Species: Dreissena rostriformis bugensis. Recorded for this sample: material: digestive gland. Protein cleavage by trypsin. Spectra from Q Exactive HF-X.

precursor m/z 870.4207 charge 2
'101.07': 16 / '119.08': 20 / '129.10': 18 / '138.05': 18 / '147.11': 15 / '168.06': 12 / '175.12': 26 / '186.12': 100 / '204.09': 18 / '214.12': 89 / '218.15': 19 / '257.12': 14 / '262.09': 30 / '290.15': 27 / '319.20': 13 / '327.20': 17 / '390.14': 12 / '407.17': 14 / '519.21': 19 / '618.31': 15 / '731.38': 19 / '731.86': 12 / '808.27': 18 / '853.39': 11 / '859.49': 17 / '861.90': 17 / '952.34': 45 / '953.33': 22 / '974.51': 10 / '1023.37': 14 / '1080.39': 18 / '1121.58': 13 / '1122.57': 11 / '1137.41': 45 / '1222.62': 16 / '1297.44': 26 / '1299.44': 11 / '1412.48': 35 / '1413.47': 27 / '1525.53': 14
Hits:
* TC(cam)QQTFDKLNNATAK 99%
PTMs: carbamidomethylation on C2
Molecular formula: C72H118N22O26S
Theoretical neutral mass: 1738.8308 Da
Error: -2.3 ppm
Intensity explained: 25%
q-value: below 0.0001
Residues the ladder does not order: T1-C2, K8-L9, N10-A12
Labelled peaks:
'101.07': 16 [imm(Q)] / '119.08': 20 [unknown] / '129.10': 18 [y1-H2O] / '138.05': 18 [unknown] / '147.11': 15 [y1] / '168.06': 12 [unknown] / '175.12': 26 [unknown] / '186.12': 100 [unknown] / '204.09': 18 [unknown] / '214.12': 89 [unknown] / '218.15': 19 [y2] / '257.12': 14 [unknown] / '262.09': 30 [b2] / '290.15': 27 [unknown] / '319.20': 13 [y3] / '327.20': 17 [unknown] / '390.14': 12 [b3] / '407.17': 14 [unknown] / '519.21': 19 [unknown] / '618.31': 15 [y6] / '731.38': 19 [y13-NH3²⁺] / '731.86': 12 [unknown] / '808.27': 18 [unknown] / '853.39': 11 [unknown] / '859.49': 17 [y8] / '861.90': 17 [precursor-NH3²⁺] / '952.34': 45 [unknown] / '953.33': 22 [unknown] / '974.51': 10 [y9] / '1023.37': 14 [unknown] / '1080.39': 18 [unknown] / '1121.58': 13 [y10] / '1122.57': 11 [unknown] / '1137.41': 45 [unknown] / '1222.62': 16 [y11] / '1297.44': 26 [unknown] / '1299.44': 11 [unknown] / '1412.48': 35 [unknown] / '1413.47': 27 [unknown] / '1525.53': 14 [unknown]